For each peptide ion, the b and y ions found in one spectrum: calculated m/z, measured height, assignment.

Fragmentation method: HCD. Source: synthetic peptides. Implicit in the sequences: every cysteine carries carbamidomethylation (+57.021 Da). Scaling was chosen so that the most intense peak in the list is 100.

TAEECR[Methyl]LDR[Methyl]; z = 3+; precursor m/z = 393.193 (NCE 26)
    173.092(10%) b2
    189.135(7%) y1
    294.185(2%) y4^2
    304.162(1%) y2
    374.200(12%) y5^2
    417.246(2%) y3
    438.721(18%) y6^2
    503.243(100%) y7^2
    538.761(65%) y8^2

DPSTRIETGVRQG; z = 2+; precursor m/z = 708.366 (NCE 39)
    204.098(2%) y2
    213.087(2%) b2
    516.289(2%) y5
    558.810(2%) y10^2
    602.326(2%) y11^2
    617.337(7%) y6
    650.852(100%) y12^2
    746.379(6%) y7
    859.463(6%) y8

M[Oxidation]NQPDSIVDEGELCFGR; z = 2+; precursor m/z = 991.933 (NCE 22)
    175.119(4%) y1
    232.140(13%) y2
    262.086(38%) b2
    379.209(15%) y3
    390.144(87%) b3
    539.240(26%) y4
    602.224(9%) b5
    652.324(15%) y5
    689.256(4%) b6
    781.366(4%) y6
    797.364(14%) y14^2
    802.340(17%) b7
    838.388(26%) y7
    861.394(22%) y15^2
    901.408(19%) b8
    918.415(2%) y16^2
    967.430(18%) y8
    1016.435(10%) b9
    1082.457(46%) y9
    1145.478(8%) b10
    1181.526(47%) y10
    1202.499(2%) b11
    1294.610(11%) y11
    1331.542(5%) b12
    1381.642(13%) y12
    1444.626(7%) b13
    1496.669(4%) y13
    1593.721(100%) y14
    1604.657(5%) b14
    1721.780(2%) y15
    1751.725(4%) b15

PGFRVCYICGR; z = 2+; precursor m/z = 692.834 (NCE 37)
    155.081(38%) b2
    175.119(100%) y1
    232.140(16%) y2
    302.150(13%) b3
    359.179(18%) b6^2
    392.171(19%) y3
    440.710(17%) b7^2
    458.251(26%) b4
    505.255(21%) y4
    542.263(11%) y8^2
    615.797(10%) y9^2
    668.318(19%) y5
    717.350(19%) b6
    828.349(62%) y6
    880.413(45%) b7
    927.418(57%) y7
    993.497(26%) b8
    1210.550(9%) b10

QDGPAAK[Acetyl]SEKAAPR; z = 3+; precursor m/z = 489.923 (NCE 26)
    175.119(1%) y1
    244.093(8%) b2
    271.674(3%) y5^2
    272.172(4%) y2
    301.114(2%) b3
    336.195(1%) y6^2
    343.209(4%) y3
    379.711(15%) y7^2
    414.246(10%) y4
    464.764(56%) y8^2
    500.283(100%) y9^2
    535.801(51%) y10^2
    540.241(1%) b6
    542.341(4%) y5
    584.328(31%) y11^2
    612.838(66%) y12^2
    670.352(21%) y13^2
    671.383(4%) y6
    758.416(8%) y7
    928.521(2%) y8

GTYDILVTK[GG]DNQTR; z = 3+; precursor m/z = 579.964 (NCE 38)
    159.076(22%) b2
    175.119(17%) y1
    276.167(15%) y2
    322.140(1%) b3
    404.225(10%) y3
    437.167(11%) b4
    438.220(11%) y6^2
    488.744(26%) y7^2
    518.268(62%) y4
    538.278(7%) y8^2
    550.251(4%) b5
    594.820(4%) y9^2
    633.295(87%) y5
    863.451(2%) b8
    875.433(39%) y6
    976.481(100%) y7
    1075.549(52%) y8
    1188.633(17%) y9
    1301.717(2%) y10

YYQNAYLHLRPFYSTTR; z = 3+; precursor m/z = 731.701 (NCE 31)
    175.119(10%) y1
    327.134(12%) b2
    455.193(3%) b3
    514.270(7%) y8^2
    569.235(2%) b4
    570.812(10%) y9^2
    639.341(23%) y10^2
    661.836(2%) b10^2
    695.883(19%) y11^2
    777.415(38%) y12^2
    812.933(39%) y13^2
    869.955(82%) y14^2
    871.431(18%) y7
    933.984(100%) y15^2
    1015.516(15%) y16^2

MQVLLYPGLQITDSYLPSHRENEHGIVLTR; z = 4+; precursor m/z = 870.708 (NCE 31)
    175.119(15%) y1
    260.106(100%) b2
    276.167(2%) y2
    359.175(61%) b3
    472.259(21%) b4
    488.319(2%) y4
    585.343(8%) b5
    658.425(4%) y6
    662.360(4%) y11^2
    708.359(6%) y18^3
    730.889(3%) y12^2
    742.042(4%) y19^3
    748.406(7%) b6
    774.406(2%) y13^2
    795.484(7%) y7
    822.423(2%) y21^3
    822.932(52%) y14^2
    879.124(3%) y23^3
    879.474(19%) y15^2
    902.480(3%) b8
    911.475(74%) y24^3
    960.476(4%) b25^3
    961.006(13%) y16^2
    965.830(31%) y25^3
    1004.522(48%) y17^2
    1062.035(26%) y18^2
    1112.559(61%) y19^2
    1167.612(2%) y10
    1169.101(38%) y20^2
    1233.130(22%) y21^2
    1289.672(4%) y22^2
    1318.183(11%) y23^2
    1323.713(2%) y11
    1366.709(27%) y24^2

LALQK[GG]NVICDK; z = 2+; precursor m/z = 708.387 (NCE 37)
    147.113(24%) y1
    185.128(53%) b2
    262.140(33%) y2
    298.213(9%) b3
    422.170(100%) y3
    426.271(2%) b4
    495.755(3%) y7^2
    535.254(61%) y4
    559.785(4%) y8^2
    616.327(4%) y9^2
    634.323(22%) y5
    635.335(6%) b10^2
    651.845(1%) y10^2
    668.409(5%) b5
    748.366(47%) y6
    782.452(2%) b6
    881.520(4%) b7
    990.504(37%) y7
    1118.562(11%) y8
    1231.646(7%) y9
    1302.683(3%) y10

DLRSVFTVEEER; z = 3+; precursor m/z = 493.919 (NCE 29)
    175.119(9%) y1
    229.118(2%) b2
    304.162(19%) y2
    359.698(2%) b6^2
    381.685(2%) y6^2
    410.222(10%) b7^2
    433.204(29%) y3
    472.251(2%) b4
    562.247(100%) y4
    571.320(42%) b5
    661.315(41%) y5
    718.388(33%) b6
    762.363(27%) y6
    819.436(33%) b7
    918.504(8%) b8

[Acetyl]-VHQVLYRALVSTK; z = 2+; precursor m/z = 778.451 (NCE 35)
    147.113(64%) y1
    248.160(32%) y2
    279.145(100%) b2
    335.193(52%) y3
    407.204(88%) b3
    434.261(19%) y4
    469.764(15%) b7^2
    505.283(44%) b8^2
    506.272(37%) b4
    561.825(22%) b9^2
    619.356(19%) b5
    639.382(12%) y11^2
    707.912(45%) y12^2
    774.483(14%) y7
    937.547(41%) y8
    938.521(10%) b7
    1050.631(69%) y9
    1122.642(17%) b9
    1149.699(93%) y10
    1221.710(26%) b10
    1277.758(68%) y11